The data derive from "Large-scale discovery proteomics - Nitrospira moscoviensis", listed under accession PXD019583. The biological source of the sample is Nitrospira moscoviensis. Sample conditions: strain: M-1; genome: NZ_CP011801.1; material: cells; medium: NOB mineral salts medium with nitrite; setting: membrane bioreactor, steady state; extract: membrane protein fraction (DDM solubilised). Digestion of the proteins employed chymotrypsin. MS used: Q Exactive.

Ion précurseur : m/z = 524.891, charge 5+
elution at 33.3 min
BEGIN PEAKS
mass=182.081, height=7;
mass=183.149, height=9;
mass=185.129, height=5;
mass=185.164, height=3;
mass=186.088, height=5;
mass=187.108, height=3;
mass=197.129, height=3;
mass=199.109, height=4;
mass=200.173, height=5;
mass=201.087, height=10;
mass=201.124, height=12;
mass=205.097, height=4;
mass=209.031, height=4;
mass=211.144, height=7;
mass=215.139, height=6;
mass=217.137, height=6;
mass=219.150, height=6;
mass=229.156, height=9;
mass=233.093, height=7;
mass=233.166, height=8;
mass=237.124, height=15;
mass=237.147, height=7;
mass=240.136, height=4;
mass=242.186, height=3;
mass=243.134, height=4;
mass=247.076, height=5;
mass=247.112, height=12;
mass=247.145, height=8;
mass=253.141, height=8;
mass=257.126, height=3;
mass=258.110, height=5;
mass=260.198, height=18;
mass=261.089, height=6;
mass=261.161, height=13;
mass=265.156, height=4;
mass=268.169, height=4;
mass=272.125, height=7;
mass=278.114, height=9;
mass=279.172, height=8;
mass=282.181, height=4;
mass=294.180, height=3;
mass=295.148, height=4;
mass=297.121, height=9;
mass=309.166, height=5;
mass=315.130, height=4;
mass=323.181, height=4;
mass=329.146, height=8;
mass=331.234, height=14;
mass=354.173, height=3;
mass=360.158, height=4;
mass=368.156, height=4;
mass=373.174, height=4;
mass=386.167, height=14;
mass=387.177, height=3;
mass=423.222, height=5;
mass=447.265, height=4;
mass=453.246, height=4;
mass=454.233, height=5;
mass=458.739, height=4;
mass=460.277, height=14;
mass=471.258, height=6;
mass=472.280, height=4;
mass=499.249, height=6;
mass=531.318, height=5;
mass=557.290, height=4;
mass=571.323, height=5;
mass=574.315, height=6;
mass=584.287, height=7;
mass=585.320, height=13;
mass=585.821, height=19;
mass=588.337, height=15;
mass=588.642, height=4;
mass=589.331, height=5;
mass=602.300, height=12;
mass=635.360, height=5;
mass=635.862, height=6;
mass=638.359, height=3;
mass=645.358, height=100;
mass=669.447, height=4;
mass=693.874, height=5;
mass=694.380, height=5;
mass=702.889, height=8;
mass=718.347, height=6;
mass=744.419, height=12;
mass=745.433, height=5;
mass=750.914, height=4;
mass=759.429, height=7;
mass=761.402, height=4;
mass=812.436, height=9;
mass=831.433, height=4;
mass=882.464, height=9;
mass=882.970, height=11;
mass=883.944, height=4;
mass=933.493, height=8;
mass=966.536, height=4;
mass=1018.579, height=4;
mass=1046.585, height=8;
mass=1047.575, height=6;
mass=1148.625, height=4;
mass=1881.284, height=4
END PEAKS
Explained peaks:
260.198: y2
331.234: y3
460.277: y4
531.318: y5
588.337: y6
645.358: y7
323.181: y7^2
744.419: y8
278.114: b2
933.493: b8
1046.585: b9
574.315: b10^2
638.359: b11^2
702.889: b12^2
759.429: b13^2
882.464: b15^2
588.642: b15^3
242.186: y2-H2O
261.089: b2-NH3
423.222: b7-NH3^2
458.739: b8-NH3^2
693.874: b12-H2O^2
694.380: b12-NH3^2
750.914: b13-NH3^2
1018.579: a9
186.088: internal GGA
258.110: internal GAE
272.125: internal AEA
315.130: internal GGAE
329.146: internal GAEA
360.158: internal LMD
472.280: internal ITKE
882.970: b15^2 13C
Top hit: YNKTRQAAITKELMDIVGGAEALK
Est. probability: 99%
Close rivals: none
Formula: C114H194N32O36S
Monoisotopic mass: 2619.4054 Da
Intensity explained: 44%
Bonds covered: 15 of 23
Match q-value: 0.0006
Protein's organism: Nitrospira moscoviensis
Measured neutral mass: 2619.419 Da
Order not fixed by the main ion series: Y1-N2, K3-A8, M14-D15, L23-K24